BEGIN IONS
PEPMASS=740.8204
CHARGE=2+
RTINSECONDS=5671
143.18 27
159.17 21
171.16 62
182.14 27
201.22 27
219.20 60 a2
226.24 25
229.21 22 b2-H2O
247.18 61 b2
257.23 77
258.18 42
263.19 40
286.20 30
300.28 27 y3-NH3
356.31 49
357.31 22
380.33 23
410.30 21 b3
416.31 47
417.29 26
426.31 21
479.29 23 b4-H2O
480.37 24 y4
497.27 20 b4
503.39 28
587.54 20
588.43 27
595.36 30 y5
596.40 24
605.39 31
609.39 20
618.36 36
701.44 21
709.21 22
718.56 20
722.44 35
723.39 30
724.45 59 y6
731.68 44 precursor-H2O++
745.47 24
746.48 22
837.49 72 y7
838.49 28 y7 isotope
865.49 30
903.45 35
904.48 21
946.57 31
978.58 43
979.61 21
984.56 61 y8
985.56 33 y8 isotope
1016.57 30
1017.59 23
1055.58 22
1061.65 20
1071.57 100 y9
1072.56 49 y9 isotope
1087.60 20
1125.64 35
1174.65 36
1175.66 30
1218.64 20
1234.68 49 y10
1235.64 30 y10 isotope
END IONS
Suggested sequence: DMYSFLEDM[Dioxidation]GLK (prob. 0.90)
Calculated mass: 1479.6262 Da; Bonds covered: 7 of 11; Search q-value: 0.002; Residues the ladder does not order: D1-M2, M9-K12

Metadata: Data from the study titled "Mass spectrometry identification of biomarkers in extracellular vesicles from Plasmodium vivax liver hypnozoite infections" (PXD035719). Conditions of this sample: material: plasma extracellular vesicles. The protease here was trypsin. MS2 spectra: HCD, acquired on Orbitrap Fusion Lumos. Low-resolution MS/MS; allow 0.5 m/z on fragment masses.